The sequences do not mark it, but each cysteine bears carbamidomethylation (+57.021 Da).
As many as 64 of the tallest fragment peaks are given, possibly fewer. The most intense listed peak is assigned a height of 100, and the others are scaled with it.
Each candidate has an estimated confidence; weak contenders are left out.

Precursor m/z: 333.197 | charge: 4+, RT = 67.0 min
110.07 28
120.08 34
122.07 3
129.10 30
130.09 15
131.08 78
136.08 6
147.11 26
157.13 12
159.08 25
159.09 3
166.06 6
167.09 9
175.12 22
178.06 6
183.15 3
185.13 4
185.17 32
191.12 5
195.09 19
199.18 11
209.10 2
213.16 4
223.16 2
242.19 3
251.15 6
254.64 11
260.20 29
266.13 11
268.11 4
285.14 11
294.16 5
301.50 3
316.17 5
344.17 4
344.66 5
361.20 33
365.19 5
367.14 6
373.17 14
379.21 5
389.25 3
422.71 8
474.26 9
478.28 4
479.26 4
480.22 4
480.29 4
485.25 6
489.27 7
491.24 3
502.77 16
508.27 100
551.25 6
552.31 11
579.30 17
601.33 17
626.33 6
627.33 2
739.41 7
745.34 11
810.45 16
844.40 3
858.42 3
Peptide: ILVGHALHNDLK
Match probability: 0.50
Alternative assignments: ILVGHAIHNDLK (0.50)
Mass alone cannot separate the I and L versions.
Precursor neutral mass: 1328.759 Da
Assigned peaks for the first candidate:
110.07	immonium H
129.10	y1-H2O
130.09	y1-NH3
147.11	y1
199.18	a2
242.19	y2-H2O
260.20	y2
266.13	GHA internal
294.16	VGH internal
365.19	LHN internal
367.14	HND internal
379.21	GHAL internal
474.26	y8++
478.28	b9++
480.22	LHND internal
489.27	y4
502.77	y9++
552.31	y10++
626.33	y5
739.41	y6
810.45	y7

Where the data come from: Sample details: organism: Gallus gallus; fraction: high-pH fraction 7. Protease for the digest: trypsin. Fragmentation was carried out by HCD, with Q Exactive as the instrument.